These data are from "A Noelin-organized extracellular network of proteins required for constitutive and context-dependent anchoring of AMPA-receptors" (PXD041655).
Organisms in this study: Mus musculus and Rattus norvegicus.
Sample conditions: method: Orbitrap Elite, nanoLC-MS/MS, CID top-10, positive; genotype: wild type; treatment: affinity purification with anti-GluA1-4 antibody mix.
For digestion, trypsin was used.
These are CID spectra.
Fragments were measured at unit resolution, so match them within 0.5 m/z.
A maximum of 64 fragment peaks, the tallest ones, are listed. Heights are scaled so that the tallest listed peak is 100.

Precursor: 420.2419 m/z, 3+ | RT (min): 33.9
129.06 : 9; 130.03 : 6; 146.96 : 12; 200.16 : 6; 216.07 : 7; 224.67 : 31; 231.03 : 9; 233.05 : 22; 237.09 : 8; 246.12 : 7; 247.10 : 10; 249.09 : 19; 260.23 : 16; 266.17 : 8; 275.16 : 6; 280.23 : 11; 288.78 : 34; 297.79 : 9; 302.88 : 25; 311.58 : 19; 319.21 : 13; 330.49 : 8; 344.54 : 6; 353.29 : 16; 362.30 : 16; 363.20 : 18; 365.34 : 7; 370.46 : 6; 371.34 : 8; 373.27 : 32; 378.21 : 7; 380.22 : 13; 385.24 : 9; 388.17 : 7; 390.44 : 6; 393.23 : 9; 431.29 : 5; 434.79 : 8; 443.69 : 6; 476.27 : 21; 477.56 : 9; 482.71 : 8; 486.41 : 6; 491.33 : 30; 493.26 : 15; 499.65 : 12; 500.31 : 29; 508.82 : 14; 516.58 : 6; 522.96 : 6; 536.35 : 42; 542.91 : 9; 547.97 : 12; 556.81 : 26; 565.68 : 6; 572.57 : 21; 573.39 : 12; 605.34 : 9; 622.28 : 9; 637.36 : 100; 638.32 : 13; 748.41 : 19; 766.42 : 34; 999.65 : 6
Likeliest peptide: KHNIETYLIK
Estimated probability: 0.99
Calculated mass: 1257.7081 Da | Share of listed intensity explained: 64% | Order not shown by the fragments: none
Fragment annotation: 146.96 (y1+), 260.23 (y2+), 373.27 (y3+), 536.35 (y4+), 637.36 (y5+), 319.21 (y5++), 766.42 (y6+), 565.68 (y9++), 266.17 (b2+), 380.22 (b3+), 493.26 (b4+), 247.10 (b4++), 622.28 (b5+), 311.58 (b5++), 362.30 (b6++), 443.69 (b7++), 999.65 (b8+), 500.31 (b8++), 129.06 (y1-H2O+), 748.41 (y6-H2O+), 431.29 (y7-H2O++), 249.09 (b2-NH3+), 363.20 (b3-NH3+), 476.27 (b4-NH3+), 302.88 (b5-H2O++), 353.29 (b6-H2O++), 434.79 (b7-H2O++), 491.33 (b8-H2O++), 547.97 (b9-H2O++), 556.81 (b9++ or y9-H2O++), 638.32 (y5+ M+1)